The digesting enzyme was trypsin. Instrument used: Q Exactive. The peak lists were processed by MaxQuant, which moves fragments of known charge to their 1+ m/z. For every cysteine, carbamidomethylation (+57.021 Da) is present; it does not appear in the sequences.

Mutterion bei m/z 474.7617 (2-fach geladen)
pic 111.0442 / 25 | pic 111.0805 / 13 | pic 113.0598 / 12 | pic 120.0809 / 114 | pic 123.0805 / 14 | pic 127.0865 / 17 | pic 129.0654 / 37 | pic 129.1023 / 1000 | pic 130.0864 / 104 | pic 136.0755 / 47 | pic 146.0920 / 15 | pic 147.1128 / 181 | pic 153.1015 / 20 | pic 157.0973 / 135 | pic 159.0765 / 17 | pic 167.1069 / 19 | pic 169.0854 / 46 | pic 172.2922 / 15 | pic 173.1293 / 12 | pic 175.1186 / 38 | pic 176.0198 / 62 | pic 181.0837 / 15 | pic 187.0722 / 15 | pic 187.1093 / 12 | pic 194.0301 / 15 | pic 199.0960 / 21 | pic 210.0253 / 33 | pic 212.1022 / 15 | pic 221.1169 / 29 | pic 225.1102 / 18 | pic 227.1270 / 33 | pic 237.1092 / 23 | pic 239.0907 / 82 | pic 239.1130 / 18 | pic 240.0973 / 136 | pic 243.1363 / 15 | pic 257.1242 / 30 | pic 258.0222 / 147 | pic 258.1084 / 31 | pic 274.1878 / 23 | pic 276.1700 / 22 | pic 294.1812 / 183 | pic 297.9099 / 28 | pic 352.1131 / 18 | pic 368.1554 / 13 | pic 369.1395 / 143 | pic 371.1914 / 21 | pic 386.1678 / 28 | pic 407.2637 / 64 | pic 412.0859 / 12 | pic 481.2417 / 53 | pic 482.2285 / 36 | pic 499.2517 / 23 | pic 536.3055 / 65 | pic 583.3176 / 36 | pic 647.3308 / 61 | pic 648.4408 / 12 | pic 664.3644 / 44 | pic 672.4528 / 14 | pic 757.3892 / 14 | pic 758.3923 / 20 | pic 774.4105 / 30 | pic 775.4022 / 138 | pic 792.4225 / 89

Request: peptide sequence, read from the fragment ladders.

Precursor m/z 474.7617, charge 2+, neutral mass 947.509 Da.

y ladder as read from the C-terminus, with water plus a proton (19.018) as the base:
y1 147.1128: +128.0950 = K
y2 294.1812: +147.0684 = F
y3 407.2637: +113.0825 = L/I
y4 536.3055: +129.0418 = E
y5 664.3644: +128.0589 = Q
y6 792.4225: +128.0581 = Q
Taking the last y ion from MH+ leaves 156.09 = a gap, perhaps R, or G + V

So far the sequence reads (156.09 Da)QQELFK, with masses in place of the unread parts. Leu and Ile weigh the same, so both are written L.

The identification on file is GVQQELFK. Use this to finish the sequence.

- GV: calculated 156.090, observed 156.09
Calculated mass 947.508 Da; observed 947.509 Da.

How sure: confident
Fragment assignments:
y1 147.1128
y2 294.1812
y3 407.2637
y4 536.3055
y5 664.3644
y6 792.4225
b2 157.0973
y1-NH3 130.0864
y2-H2O 276.1700
y6-H2O 774.4105
y6-NH3 775.4022
a2 129.1023
QE-H2O internal 240.0973
QQ internal 257.1242
QE internal 258.1084
QQE-H2O internal 368.1554
QEL internal 371.1914
QQE internal 386.1678
QQEL internal 499.2517
immonium F 120.0809